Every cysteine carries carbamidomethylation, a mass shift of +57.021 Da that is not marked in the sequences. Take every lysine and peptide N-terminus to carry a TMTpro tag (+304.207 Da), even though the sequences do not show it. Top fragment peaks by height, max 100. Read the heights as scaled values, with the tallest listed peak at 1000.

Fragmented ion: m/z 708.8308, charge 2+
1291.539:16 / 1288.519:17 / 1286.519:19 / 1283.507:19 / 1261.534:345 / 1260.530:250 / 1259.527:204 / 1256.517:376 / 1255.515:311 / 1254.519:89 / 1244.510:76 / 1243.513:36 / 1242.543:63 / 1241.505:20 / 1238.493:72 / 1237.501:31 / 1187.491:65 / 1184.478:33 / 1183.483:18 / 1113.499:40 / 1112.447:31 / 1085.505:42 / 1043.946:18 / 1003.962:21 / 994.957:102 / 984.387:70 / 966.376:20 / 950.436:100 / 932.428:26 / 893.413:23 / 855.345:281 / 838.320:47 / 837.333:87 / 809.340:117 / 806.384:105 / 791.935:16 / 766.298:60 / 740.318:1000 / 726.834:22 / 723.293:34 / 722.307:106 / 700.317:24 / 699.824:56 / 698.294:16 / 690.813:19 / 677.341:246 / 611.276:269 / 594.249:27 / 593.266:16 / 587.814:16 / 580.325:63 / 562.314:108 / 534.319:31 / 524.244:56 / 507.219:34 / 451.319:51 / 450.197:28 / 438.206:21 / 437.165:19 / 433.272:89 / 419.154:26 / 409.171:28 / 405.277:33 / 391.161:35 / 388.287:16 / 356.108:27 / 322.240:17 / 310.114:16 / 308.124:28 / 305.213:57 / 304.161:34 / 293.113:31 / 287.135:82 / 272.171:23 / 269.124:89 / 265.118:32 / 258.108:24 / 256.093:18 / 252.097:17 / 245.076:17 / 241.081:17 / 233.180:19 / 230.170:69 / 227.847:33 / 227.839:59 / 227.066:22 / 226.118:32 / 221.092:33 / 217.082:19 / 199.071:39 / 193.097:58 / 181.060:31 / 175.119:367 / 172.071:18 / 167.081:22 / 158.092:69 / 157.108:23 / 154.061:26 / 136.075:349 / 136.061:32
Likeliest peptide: QEN[+0.9840]ESGYER (confidence 0.99)
Theoretical neutral mass: 1415.6489 Da; Protein match: Heterogeneous nuclear ribonucleoprotein U-like protein 1 (HNRNPUL1, Q9BUJ2); Location: 118-126; Taxon: Homo sapiens; Measured neutral mass: 1415.647 Da
Identified fragments:
* 136.075 = immonium Y
* 157.108 = y1-18
* 158.092 = y1-17
* 175.119 = y1
* 193.097 = internal GY-28
* 199.071 = internal ES-18
* 217.082 = internal ES
* 221.092 = internal GY
* 227.066 = internal EN[+0.9840]-18
* 245.076 = internal EN[+0.9840]
* 265.118 = internal YE-28
* 287.135 = y2-17
* 293.113 = internal YE
* 304.161 = y2
* 305.213 = intact tag
* 308.124 = internal SGY
* 405.277 = a1
* 433.272 = b1
* 437.165 = internal ESGY
* 450.197 = y3-17
* 507.219 = y4-17
* 524.244 = y4
* 534.319 = a2
* 562.314 = b2
* 593.266 = y5-18
* 594.249 = y5-17
* 611.276 = y5
* 677.341 = b3
* 699.824 = precursor-18(2+)
* 700.317 = precursor-17(2+)
* 722.307 = y6-18
* 723.293 = y6-17
* 740.318 = y6
* 806.384 = b4
* 837.333 = y7-18
* 838.320 = y7-17
* 855.345 = y7
* 893.413 = b5
* 932.428 = b6-18
* 950.436 = b6
* 966.376 = y8-18
* 984.387 = y8
* 1085.505 = a7
* 1113.499 = b7
* 1242.543 = b8

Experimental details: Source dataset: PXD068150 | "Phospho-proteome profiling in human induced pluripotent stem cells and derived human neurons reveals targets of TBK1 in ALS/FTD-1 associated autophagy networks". Origin (species): Homo sapiens. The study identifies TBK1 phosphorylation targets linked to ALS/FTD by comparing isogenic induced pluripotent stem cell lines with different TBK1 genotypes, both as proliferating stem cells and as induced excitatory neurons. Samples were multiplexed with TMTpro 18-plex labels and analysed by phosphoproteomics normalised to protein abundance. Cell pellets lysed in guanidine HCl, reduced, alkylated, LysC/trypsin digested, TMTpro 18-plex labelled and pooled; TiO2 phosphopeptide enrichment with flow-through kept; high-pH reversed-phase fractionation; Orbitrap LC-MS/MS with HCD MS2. The sample: method: TMTpro 18-plex, Orbitrap HCD MS2. The peptides result from digestion with trypsin. Peptides were fragmented with HCD.